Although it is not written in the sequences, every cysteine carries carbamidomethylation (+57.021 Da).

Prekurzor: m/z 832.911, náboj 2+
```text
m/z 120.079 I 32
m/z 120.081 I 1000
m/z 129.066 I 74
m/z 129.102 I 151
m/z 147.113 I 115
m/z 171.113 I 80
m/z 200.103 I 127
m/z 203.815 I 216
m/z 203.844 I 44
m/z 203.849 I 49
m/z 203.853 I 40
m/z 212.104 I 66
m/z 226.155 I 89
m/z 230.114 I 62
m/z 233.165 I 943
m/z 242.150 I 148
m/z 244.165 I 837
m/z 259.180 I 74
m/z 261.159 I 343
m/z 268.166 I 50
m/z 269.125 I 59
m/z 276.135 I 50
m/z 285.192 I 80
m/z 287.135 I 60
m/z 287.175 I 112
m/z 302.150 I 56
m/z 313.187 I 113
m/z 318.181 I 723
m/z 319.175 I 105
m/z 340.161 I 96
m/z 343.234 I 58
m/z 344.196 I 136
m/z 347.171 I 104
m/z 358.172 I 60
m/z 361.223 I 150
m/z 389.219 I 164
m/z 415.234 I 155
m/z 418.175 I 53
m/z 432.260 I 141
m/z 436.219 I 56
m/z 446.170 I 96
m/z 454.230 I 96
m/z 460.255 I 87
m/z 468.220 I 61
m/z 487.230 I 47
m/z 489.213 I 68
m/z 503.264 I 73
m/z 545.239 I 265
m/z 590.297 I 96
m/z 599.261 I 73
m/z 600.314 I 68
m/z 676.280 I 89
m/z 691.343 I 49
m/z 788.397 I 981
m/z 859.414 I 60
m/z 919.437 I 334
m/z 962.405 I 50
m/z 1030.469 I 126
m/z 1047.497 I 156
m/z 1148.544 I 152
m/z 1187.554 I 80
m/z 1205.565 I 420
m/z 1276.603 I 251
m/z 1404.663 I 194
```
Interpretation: FLGAAGTQMPTSCVPK, probability 99%
Share of listed intensity explained: 82% | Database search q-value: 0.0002 | Observed mass: 1663.807 Da | Order taken from the database: F1-L2
Peak labels: 147.113 (y1 +K), 244.165 (y2 +P), 343.234 (y3 +V), 503.264 (y4 +C), 590.297 (y5 +S), 691.343 (y6 +T), 788.397 (y7 +P), 919.437 (y8 +M), 1047.497 (y9 +Q), 1148.544 (y10 +T), 1205.565 (y11 +G), 1276.603 (y12 +A), 1404.663 (y14 +GA), 261.159 (b2 +FL), 318.181 (b3 +G), 389.219 (b4 +A), 460.255 (b5 +A), 129.102 (y1-H2O), 226.155 (y2-H2O), 1030.469 (y9-NH3), 1187.554 (y11-H2O), 600.314 (b7-H2O), 859.414 (b9-H2O), 233.165 (a2), 361.223 (a4), 432.260 (a5), 129.066 (GA internal), 171.113 (LG internal), 200.103 (GAA internal), 212.104 (TQ-H2O internal), 230.114 (TQ internal), 242.150 (LGA internal), 269.125 (GTQ-H2O internal), 287.135 (GTQ internal), 313.187 (LGAA internal), 358.172 (AGTQ internal), 418.175 (GTQM internal), 446.170 (PTSC internal), 545.239 (PTSCV internal), 120.081 (imm(F))

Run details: Digestion protease: trypsin. Analysis was carried out on Q Exactive.